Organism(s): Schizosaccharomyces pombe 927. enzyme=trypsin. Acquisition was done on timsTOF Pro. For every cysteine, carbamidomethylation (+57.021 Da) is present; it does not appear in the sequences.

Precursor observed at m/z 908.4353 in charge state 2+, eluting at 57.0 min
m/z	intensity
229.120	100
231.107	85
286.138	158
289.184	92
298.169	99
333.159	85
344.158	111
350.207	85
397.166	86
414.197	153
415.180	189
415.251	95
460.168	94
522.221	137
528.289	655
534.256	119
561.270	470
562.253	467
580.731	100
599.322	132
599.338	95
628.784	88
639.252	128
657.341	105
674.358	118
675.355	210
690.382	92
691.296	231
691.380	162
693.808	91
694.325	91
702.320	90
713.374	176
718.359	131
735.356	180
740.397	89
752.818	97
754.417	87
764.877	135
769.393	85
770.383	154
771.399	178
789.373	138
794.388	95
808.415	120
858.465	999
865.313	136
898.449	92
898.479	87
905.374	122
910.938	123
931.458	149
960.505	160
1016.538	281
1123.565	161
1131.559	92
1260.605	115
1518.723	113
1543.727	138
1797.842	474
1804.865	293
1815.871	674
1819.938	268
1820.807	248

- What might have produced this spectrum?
  IDGQFLDEQGNAPAGQR (almost certain, 99%)

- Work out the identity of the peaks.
  b2 229.120; b3 286.138; b4-NH3 397.166; b4 414.197; y5 528.289; b5 561.270; y6 599.322; b6 674.358; y7 713.374; y8 770.383; b7 789.373; y15^2 794.388; y9 898.449; prec 1815.871